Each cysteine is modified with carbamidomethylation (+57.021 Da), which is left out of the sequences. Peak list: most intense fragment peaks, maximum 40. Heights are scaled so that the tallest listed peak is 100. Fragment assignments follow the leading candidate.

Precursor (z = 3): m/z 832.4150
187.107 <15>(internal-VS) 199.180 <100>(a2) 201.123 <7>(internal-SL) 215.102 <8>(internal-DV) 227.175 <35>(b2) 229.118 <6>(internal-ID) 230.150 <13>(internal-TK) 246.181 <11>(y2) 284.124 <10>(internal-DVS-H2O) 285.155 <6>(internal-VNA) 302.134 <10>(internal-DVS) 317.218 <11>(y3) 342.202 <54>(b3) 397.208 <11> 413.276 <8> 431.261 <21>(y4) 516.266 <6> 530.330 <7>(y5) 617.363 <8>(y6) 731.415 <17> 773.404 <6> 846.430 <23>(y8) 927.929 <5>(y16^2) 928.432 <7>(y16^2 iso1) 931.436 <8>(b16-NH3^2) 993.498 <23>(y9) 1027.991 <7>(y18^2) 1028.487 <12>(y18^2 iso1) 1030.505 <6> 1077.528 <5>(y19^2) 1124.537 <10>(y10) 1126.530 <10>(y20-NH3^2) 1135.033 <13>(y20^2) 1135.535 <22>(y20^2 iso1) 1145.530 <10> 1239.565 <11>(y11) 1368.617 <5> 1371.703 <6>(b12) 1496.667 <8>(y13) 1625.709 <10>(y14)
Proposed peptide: IIDVSLTKEEQDMFDNSVNAVK, high, 99%
Mods: none
Calculated mass: 2494.2261 Da
Explained intensity: 88%
From protein: Malate dehydrogenase (mdh, Q5LXE1)
Location: 285-306
Observed mass: 2494.223 Da
Stretches of unproven order: S5-L6, T7-K8, E10-Q11, D15-N16, V21-K22

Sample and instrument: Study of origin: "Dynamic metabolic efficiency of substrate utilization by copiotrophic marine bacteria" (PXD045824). The study covers Alteromonas macleodii and Ruegeria pomeroyi DSS-3. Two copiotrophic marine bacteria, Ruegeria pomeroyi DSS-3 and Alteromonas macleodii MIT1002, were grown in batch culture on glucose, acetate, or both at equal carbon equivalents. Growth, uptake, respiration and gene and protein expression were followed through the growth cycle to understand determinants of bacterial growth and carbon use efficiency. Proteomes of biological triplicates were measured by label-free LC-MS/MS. Recorded for this sample: strain: DSS-3; material: cells; medium: acetate. Proteolysis was carried out with trypsin. Analysis was carried out on Orbitrap Fusion.